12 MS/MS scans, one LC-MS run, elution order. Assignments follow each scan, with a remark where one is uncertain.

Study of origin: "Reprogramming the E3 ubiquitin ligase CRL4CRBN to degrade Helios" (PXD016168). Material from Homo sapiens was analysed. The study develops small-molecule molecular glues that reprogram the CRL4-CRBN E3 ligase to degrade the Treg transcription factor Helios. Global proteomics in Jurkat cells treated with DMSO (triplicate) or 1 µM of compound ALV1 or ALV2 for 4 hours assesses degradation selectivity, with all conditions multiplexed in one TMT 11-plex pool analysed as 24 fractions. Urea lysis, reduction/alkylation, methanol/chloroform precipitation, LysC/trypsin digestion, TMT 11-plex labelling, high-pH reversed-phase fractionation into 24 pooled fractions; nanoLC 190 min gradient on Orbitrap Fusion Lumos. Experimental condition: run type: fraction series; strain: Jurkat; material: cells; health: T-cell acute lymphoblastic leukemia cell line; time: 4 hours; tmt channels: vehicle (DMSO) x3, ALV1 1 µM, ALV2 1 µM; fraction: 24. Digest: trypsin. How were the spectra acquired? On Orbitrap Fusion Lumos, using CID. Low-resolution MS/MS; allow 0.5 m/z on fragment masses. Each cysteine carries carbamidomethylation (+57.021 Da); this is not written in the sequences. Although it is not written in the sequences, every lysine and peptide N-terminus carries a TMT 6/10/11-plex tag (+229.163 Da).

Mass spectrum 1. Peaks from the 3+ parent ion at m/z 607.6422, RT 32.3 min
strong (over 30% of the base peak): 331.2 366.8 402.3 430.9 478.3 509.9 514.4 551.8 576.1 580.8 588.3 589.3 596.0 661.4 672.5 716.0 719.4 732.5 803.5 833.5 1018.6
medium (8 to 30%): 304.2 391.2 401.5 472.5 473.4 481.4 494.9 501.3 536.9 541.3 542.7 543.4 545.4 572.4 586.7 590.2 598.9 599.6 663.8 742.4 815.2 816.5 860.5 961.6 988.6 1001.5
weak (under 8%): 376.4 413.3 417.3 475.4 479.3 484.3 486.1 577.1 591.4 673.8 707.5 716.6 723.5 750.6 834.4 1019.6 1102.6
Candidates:
1. GNLM[Oxidation]AAGQNLQSSER | very strong
Fragment assignments: 304.2 [y2]; 391.2 [y3]; 417.3 [y7++]; 430.9 [b7++]; 472.5 [y8-H2O++]; 478.3 [y4]; 479.3 [y4 isotope]; 481.4 [y8++]; 494.9 [b8++]; 509.9 [y9++]; 514.4 [b3]; 545.4 [y10++]; 551.8 [b9++]; 580.8 [y11++]; 661.4 [b4]; 672.5 [b11++]; 716.0 [b12++]; 719.4 [y6]; 732.5 [b5]; 750.6 [b13-H2O++]; 803.5 [b6]; 815.2 [b14-H2O++]; 816.5 [y7-NH3]; 833.5 [y7]; 834.4 [y7 isotope]; 860.5 [b7]; 961.6 [y8]; 988.6 [b8]; 1001.5 [y9-NH3]; 1018.6 [y9]; 1019.6 [y9 isotope]; 1102.6 [b9]

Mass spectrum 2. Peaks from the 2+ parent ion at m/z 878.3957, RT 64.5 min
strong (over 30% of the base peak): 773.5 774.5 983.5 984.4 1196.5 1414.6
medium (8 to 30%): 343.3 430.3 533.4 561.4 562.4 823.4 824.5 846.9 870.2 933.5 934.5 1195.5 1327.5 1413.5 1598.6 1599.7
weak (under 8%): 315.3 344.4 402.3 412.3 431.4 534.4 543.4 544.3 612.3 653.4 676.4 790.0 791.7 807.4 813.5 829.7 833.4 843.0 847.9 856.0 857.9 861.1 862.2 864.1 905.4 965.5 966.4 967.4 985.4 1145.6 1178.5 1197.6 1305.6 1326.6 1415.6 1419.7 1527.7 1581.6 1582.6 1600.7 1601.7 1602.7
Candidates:
1. LSMPDCPNCNYR | very strong
Fragment assignments: 315.3 [a1]; 343.3 [b1]; 402.3 [a2]; 430.3 [b2]; 431.4 [b2 isotope]; 533.4 [a3]; 543.4 [b3-H2O]; 561.4 [b3]; 562.4 [b3 isotope]; 612.3 [y4]; 773.5 [b5]; 823.4 [y6]; 870.2 [precursor-NH3++]; 905.4 [a6]; 933.5 [b6]; 965.5 [y7-H2O]; 966.4 [y7-NH3]; 983.5 [y7]; 1178.5 [y9-NH3]; 1195.5 [y9]; 1326.6 [y10]; 1413.5 [y11]; 1581.6 [b11]

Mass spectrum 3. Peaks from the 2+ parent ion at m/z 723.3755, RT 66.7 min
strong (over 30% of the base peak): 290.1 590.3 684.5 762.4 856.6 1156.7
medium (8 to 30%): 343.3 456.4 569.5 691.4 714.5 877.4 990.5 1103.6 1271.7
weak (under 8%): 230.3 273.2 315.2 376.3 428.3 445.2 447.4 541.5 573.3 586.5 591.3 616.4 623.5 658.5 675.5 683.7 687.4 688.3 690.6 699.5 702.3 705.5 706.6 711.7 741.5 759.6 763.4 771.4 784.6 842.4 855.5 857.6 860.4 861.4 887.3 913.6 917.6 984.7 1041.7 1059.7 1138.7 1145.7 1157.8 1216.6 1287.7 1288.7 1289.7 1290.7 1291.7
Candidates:
1. LLIDGDGAGDDR | very strong
Fragment assignments: 273.2 [y2-NH3]; 290.1 [y2]; 315.2 [a1]; 343.3 [b1]; 428.3 [a2]; 456.4 [b2]; 541.5 [a3]; 569.5 [b3]; 573.3 [y6-NH3]; 590.3 [y6]; 591.3 [y6 isotope]; 684.5 [b4]; 687.4 [y7-H2O]; 714.5 [precursor-H2O++]; 741.5 [b5]; 762.4 [y8]; 763.4 [y8 isotope]; 856.6 [b6]; 857.6 [b6 isotope]; 877.4 [y9]; 913.6 [b7]; 984.7 [b8]; 990.5 [y10]; 1041.7 [b9]; 1103.6 [y11]; 1138.7 [b10-H2O]; 1156.7 [b10]; 1157.8 [b10 isotope]; 1271.7 [b11]

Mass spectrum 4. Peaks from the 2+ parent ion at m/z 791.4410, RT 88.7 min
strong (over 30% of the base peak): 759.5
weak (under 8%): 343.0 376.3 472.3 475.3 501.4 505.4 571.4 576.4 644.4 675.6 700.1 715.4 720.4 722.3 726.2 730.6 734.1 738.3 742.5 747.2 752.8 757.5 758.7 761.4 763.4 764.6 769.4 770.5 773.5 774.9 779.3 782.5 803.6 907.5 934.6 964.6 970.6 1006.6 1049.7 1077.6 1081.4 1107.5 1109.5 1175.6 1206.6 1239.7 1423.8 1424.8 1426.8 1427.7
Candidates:
1. LSAM[Oxidation]MGAVAEK | moderate
2. LSAMM[Oxidation]GAVAEK | very weak
The site of the modification is ambiguous.
Fragment assignments, taking the likeliest candidate: 376.3 [y1]; 576.4 [y3]; 675.6 [y4]; 761.4 [b5-H2O]; 782.5 [precursor-H2O++]; 1239.7 [y10]

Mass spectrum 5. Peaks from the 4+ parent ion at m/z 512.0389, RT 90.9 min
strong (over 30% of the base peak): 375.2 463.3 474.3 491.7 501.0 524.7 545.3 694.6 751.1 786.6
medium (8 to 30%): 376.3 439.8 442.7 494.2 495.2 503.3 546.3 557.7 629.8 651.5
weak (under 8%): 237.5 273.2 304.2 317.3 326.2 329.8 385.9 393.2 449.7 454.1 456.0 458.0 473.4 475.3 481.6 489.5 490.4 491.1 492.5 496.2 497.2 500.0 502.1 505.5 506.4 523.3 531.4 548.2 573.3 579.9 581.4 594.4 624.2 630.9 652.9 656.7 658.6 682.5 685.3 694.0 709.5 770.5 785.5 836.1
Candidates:
1. VLVSLGHHDEALAVAER | very strong
Fragment assignments: 304.2 [y2]; 375.2 [y3]; 376.3 [y3 isotope]; 439.8 [b10+++]; 463.3 [b11+++]; 474.3 [y4]; 475.3 [y4 isotope]; 501.0 [b12+++]; 524.7 [b13+++]; 545.3 [y5]; 546.3 [y5 isotope]; 557.7 [b14+++]; 594.4 [b9++]; 652.9 [y12++]; 694.6 [b11++]; 709.5 [y13++]; 751.1 [b12++]; 786.6 [b13++]; 836.1 [b14++]

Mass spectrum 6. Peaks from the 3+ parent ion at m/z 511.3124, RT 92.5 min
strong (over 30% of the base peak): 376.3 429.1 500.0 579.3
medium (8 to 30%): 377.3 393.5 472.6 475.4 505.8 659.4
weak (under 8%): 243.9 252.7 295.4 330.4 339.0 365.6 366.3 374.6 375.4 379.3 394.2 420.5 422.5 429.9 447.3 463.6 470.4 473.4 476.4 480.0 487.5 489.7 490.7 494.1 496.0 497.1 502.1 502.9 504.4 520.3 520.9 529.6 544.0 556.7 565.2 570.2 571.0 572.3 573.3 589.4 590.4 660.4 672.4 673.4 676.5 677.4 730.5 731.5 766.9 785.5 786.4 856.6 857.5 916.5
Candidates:
1. NLTNLASNVK | very strong
Fragment assignments: 376.3 [y1]; 377.3 [y1 isotope]; 393.5 [b5++]; 429.1 [b6++]; 472.6 [b7++]; 475.4 [y2]; 505.8 [precursor-H2O+++]; 579.3 [b9++]; 589.4 [y3]; 659.4 [y4-NH3]; 672.4 [b4]; 676.5 [y4]; 730.5 [y5-NH3]; 785.5 [b5]; 856.6 [b6]

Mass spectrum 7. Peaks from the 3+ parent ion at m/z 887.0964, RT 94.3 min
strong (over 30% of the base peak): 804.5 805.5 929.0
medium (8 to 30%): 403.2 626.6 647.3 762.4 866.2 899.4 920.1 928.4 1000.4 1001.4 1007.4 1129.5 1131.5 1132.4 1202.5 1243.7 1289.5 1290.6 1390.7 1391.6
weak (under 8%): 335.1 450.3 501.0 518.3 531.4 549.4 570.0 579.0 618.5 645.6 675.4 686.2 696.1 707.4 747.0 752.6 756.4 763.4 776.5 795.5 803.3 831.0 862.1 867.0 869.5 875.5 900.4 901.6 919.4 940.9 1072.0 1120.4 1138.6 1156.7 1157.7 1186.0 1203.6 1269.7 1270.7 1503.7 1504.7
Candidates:
1. TLSSGEPPGTLTSAMTHDEDLDR | very strong
Fragment assignments: 403.2 [y3]; 450.3 [y7++]; 518.3 [y4]; 531.4 [b3]; 618.5 [b4]; 626.6 [b11-H2O++]; 647.3 [y5]; 675.4 [b5]; 752.6 [y13++]; 762.4 [y6]; 804.5 [b6]; 805.5 [b6 isotope]; 899.4 [y7]; 900.4 [y7 isotope]; 928.4 [y17++]; 1000.4 [y8]; 1001.4 [y8 isotope]; 1007.4 [b18++]; 1129.5 [b20++]; 1131.5 [y9]; 1132.4 [y9 isotope]; 1138.6 [b10-H2O]; 1156.7 [b10]; 1157.7 [b10 isotope]; 1202.5 [y10]; 1203.6 [y10 isotope]; 1269.7 [b11]; 1270.7 [b11 isotope]; 1289.5 [y11]; 1290.6 [y11 isotope]; 1390.7 [y12]; 1391.6 [y12 isotope]; 1503.7 [y13]; 1504.7 [y13 isotope]

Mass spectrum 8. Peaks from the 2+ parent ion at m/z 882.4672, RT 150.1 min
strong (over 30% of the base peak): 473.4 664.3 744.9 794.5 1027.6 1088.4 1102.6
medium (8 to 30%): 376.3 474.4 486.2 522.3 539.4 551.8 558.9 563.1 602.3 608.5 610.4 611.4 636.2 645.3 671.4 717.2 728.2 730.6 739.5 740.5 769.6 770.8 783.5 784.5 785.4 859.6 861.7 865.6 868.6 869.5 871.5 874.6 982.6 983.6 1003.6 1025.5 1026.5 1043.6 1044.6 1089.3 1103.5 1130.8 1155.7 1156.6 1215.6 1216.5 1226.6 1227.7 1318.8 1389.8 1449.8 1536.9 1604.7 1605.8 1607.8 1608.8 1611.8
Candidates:
1. SMSTFIEEAYK | strong
Fragment assignments: 376.3 [y1]; 522.3 [y2-NH3]; 539.4 [y2]; 608.5 [a4]; 610.4 [y3]; 636.2 [b4]; 739.5 [y4]; 783.5 [b5]; 868.6 [y5]; 1025.5 [b7]

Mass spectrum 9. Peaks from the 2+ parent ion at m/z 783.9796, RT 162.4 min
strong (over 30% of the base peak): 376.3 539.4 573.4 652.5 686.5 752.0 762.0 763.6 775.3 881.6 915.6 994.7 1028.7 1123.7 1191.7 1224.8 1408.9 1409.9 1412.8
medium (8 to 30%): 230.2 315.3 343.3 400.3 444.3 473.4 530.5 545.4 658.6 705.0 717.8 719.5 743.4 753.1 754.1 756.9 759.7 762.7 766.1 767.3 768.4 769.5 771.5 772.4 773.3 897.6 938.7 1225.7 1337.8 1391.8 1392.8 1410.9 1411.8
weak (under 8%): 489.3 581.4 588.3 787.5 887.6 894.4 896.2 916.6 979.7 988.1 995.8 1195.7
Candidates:
1. LTELTQLYK | very strong
Fragment assignments: 315.3 [a1]; 343.3 [b1]; 376.3 [y1]; 444.3 [b2]; 539.4 [y2]; 545.4 [a3]; 573.4 [b3]; 652.5 [y3]; 686.5 [b4]; 769.5 [b5-H2O]; 775.3 [precursor-H2O++]; 787.5 [b5]; 881.6 [y5]; 887.6 [a6]; 897.6 [b6-H2O]; 915.6 [b6]; 916.6 [b6 isotope]; 994.7 [y6]; 995.8 [y6 isotope]; 1028.7 [b7]; 1123.7 [y7]; 1191.7 [b8]; 1224.8 [y8]; 1225.7 [y8 isotope]

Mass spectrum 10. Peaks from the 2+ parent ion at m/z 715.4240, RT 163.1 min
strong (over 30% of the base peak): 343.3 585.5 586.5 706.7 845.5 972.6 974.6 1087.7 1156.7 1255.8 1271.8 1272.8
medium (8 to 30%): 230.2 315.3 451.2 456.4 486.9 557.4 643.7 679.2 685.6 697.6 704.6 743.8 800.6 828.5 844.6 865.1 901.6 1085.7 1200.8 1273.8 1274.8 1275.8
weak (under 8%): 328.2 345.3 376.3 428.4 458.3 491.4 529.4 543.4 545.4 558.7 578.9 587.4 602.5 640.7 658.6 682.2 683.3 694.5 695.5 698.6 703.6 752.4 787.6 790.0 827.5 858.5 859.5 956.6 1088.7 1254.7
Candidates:
1. LLEQMGALAVR | very strong
Fragment assignments: 315.3 [a1]; 328.2 [y3-NH3]; 343.3 [b1]; 345.3 [y3]; 428.4 [a2]; 456.4 [b2]; 458.3 [y4]; 529.4 [y5]; 557.4 [a3]; 585.5 [b3]; 685.6 [a4]; 706.7 [precursor-H2O++]; 828.5 [y8-NH3]; 844.6 [b5]; 845.5 [y8]; 901.6 [b6]; 956.6 [y9-H2O]; 972.6 [b7]; 974.6 [y9]; 1085.7 [b8]; 1087.7 [y10]; 1088.7 [y10 isotope]; 1156.7 [b9]; 1255.8 [b10]

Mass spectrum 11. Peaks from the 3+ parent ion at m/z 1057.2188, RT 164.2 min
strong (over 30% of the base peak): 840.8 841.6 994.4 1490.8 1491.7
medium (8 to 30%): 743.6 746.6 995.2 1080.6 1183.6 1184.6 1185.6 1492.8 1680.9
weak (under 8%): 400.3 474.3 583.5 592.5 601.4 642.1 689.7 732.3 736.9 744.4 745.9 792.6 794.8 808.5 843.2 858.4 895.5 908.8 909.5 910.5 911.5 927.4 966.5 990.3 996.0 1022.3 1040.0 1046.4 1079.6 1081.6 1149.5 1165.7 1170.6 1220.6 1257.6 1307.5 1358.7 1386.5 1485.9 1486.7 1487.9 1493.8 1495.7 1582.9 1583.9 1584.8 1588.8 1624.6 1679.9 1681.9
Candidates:
1. EDHGLETGDPPLPPPPVLPGPGEELPGAR | strong
Fragment assignments: 400.3 [y4]; 474.3 [b2]; 743.6 [y15++]; 745.9 [b12++]; 840.8 [y17++]; 843.2 [b14++]; 910.5 [b6]; 994.4 [y20++]; 1046.4 [b18++]; 1079.6 [y11]; 1183.6 [b9]; 1184.6 [b9 isotope]; 1485.9 [y15]; 1490.8 [b12]; 1582.9 [y16]; 1679.9 [y17]

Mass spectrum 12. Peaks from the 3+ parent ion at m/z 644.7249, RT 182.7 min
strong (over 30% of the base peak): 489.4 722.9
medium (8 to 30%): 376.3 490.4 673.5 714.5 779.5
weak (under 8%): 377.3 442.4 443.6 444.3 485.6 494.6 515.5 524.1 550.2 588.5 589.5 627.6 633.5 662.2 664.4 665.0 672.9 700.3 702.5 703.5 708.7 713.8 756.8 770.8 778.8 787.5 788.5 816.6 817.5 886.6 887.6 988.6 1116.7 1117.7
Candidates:
1. VIPTFVTENNVIK | very strong
Fragment assignments: 376.3 [y1]; 377.3 [y1 isotope]; 442.4 [b2]; 485.6 [b7-H2O++]; 489.4 [y2]; 490.4 [y2 isotope]; 494.6 [b7++]; 588.5 [y3]; 589.5 [y3 isotope]; 672.9 [b10++]; 702.5 [y4]; 703.5 [y4 isotope]; 886.6 [b6]; 1116.7 [b8]